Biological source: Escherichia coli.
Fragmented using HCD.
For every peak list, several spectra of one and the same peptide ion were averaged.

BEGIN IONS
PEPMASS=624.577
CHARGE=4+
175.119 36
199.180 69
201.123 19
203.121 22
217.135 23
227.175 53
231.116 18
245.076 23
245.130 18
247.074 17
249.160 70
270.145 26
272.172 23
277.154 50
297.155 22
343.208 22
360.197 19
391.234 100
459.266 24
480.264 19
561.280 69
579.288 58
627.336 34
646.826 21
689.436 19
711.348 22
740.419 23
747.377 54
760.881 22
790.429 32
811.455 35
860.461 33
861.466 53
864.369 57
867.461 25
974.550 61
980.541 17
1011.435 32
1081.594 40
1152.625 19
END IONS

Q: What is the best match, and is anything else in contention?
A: IIVMYAGQVVETGDAHAIFHAPR
Match probability: 99%

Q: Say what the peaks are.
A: 199.180: a2; 227.175: b2; 175.119: y1; 811.455: y7; 627.336: y5; 272.172: y2; 740.419: y6; 711.348: y13 2+; 343.208: y3; 760.881: y14 2+; 646.826: y12 2+; 480.264: y4

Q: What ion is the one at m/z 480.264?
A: m/z 480.264: y4, the last 4 residues (HAPR), charge 1+.

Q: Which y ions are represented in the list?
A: y1, y2, y3, y4, y5, y6, y7, y12, y13 and y14.

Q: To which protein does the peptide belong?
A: Dipeptide transport ATP-binding protein DppD (dppD, P0AAG0), residues 224 to 246.

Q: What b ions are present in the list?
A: b2.